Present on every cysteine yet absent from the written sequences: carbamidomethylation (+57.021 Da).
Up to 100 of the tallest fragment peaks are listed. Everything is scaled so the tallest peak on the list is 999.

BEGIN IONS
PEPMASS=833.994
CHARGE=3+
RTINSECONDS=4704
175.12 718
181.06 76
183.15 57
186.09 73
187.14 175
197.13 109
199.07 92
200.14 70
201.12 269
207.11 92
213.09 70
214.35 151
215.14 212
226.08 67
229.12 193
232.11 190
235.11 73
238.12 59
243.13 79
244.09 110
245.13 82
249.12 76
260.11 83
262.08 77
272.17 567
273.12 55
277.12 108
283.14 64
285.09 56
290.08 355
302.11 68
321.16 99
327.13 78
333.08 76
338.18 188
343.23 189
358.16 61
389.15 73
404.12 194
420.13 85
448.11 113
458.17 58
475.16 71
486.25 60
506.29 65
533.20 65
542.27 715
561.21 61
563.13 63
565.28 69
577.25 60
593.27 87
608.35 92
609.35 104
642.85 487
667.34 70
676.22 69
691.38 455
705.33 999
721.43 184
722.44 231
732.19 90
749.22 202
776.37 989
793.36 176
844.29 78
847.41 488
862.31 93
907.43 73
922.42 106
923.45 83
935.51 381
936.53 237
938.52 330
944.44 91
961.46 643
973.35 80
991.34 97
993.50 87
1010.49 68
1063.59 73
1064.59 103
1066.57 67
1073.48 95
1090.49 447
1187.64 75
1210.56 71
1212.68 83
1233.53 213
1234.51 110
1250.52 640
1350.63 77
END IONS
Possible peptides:
1. WDDGCDLECVCENAAYGFYR 0.99
PTMs: only the fixed ones
Chemical formula: C106H146N28O37S3
Share of listed intensity explained: 56%
Backbone bonds with an ion: 13 of 19
Source protein: Uncharacterized protein (DPMN_176532, A0A9D4E9N2)
Location: 1239-1258
Identified fragments: 705.33 = y5; 776.37 = y6; 175.12 = y1; 542.27 = y4; 961.46 = y8; 1250.52 = y10; 847.41 = y7; 1090.49 = y9; 290.08 = int(EC); 201.12 = int(DL-28); 215.14 = int(LE-28); 749.22 = b6; 404.12 = int(CEN); 229.12 = int(DL); 232.11 = int(CV-28); 338.18 = y2; 448.11 = int(DDGC); 244.09 = int(EN); 321.16 = y2-17; 991.34 = b8; 862.31 = b7; 207.11 = int(AY-28); 944.44 = y8-17; 260.11 = int(CV); 243.13 = int(LE); 844.29 = b7-18; 262.08 = int(EC-28); 333.08 = int(DGC); 186.09 = int(NA); 235.11 = int(AY); 389.15 = a3; 475.16 = int(CENA); 302.11 = b2; 226.08 = int(EN-18); 358.16 = int(DLE)

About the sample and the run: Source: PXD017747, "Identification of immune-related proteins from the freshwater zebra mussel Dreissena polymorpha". The sample derives from Dreissena polymorpha. Hemolymph centrifuged into hemocytes (Tri-reagent extraction) and plasma (acetone precipitation); short SDS-PAGE migration, single band, trypsin digestion; nanoLC C18 90 min gradient, Q Exactive HF data-dependent Top20, spectral counting. Cleaved with trypsin. Spectra from Q Exactive HF.